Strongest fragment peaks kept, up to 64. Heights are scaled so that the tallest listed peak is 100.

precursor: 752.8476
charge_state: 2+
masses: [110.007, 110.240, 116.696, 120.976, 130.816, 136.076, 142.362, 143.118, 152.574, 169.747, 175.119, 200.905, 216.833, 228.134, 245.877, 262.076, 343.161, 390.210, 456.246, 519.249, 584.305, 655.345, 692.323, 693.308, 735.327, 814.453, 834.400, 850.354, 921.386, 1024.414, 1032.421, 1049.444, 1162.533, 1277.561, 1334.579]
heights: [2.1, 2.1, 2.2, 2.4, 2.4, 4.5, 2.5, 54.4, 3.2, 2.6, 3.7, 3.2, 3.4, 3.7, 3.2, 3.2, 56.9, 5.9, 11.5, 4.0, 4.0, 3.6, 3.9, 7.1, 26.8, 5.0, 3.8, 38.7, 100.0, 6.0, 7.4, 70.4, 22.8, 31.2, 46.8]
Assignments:
- y1 +R, 175.119
- y3 +SQ, 390.210
- y4 +E, 519.249
- y6 +SE, 735.327
- y7 +D, 850.354
- y8 +A, 921.386
- y9 +Q, 1049.444
- y10 +L, 1162.533
- y11 +D, 1277.561
- y12 +G, 1334.579
- b2 +(+57.02)-LG, 228.134
- b3 +D, 343.161
- b4 +L, 456.246
- b5 +Q, 584.305
- b6 +A, 655.345
- y9-17, 1032.421
- a1, 143.118
Leading candidate: (+57.02)-LGDLQADSEESQR
Certainty: 85%
PTMs: carbamidomethylation on the N-terminus | Chemical formula: C59H97N19O27 | Theoretical neutral mass: 1503.6801 Da | Bond coverage: 10 of 12 | Protein match: Unconventional myosin-XVIIIa (MYO18A, Q92614) | Taxon: Homo sapiens | Residues whose order the peaks leave open: S8-E9, S11-Q12

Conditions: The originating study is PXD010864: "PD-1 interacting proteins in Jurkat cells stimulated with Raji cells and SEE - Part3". Sample species: Homo sapiens. Conditions of this sample: strain: Jurkat T cells with Raji B cells; material: cell lysate; extract: Strep-Tactin affinity purification of PD-1 complexes. Proteins were cut into peptides with trypsin. Instrument of acquisition: Orbitrap Fusion Lumos. Fragment peaks have been charge-reduced to 1+ wherever their charge could be determined.